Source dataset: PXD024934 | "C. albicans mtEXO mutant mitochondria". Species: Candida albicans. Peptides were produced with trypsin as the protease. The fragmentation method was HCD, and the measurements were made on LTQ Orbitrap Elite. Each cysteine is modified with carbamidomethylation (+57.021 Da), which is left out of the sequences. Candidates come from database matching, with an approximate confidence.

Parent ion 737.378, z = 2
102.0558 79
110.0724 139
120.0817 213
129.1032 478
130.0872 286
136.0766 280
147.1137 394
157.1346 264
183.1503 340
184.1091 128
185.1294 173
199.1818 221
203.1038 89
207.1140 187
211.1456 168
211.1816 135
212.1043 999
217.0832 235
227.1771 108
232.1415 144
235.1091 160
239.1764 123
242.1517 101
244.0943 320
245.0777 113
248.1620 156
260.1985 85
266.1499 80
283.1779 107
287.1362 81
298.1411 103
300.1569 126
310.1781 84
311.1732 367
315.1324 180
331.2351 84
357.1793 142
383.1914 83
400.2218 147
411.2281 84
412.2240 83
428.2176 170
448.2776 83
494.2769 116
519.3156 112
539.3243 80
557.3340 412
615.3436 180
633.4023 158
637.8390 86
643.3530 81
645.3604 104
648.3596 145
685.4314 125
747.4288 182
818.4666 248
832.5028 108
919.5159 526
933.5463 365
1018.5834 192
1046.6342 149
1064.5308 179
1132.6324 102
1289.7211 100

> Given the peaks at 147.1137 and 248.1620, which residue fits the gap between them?
Gap of 101.0483 observed, consistent with residue mass 101.0477 for threonine (T).

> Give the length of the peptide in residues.
Residue count: 14.

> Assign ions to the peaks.
147.1137 [y1 +K], 248.1620 [y2 +T], 448.2776 [y4 +TV], 519.3156 [y5 +A], 648.3596 [y6 +E], 747.4288 [y7 +V], 818.4666 [y8 +A], 919.5159 [y9 +T], 1018.5834 [y10 +V], 1132.6324 [y11 +N], 615.3436 [y12(2+) +P], 245.0777 [b2 +DE], 129.1032 [y1-H2O], 130.0872 [y1-NH3], 217.0832 [a2], 311.1732 [internal PNV], 412.2240 [internal PNVT], 102.0558 [immonium E]

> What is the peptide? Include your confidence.
#1 DEPNVTAVEATVTK: 0.99
Probably co-isolated: LADGAITFKPEALK [z=2] - 185.1294 [b2], 260.1985 [y2], 300.1569 [b3], 331.2351 [y3], 357.1793 [b4], 428.2176 [b5], 557.3340 [y5], 685.4314 [y6], 832.5028 [y7], 933.5463 [y8], 1046.6342 [y9], 1289.7211 [y12]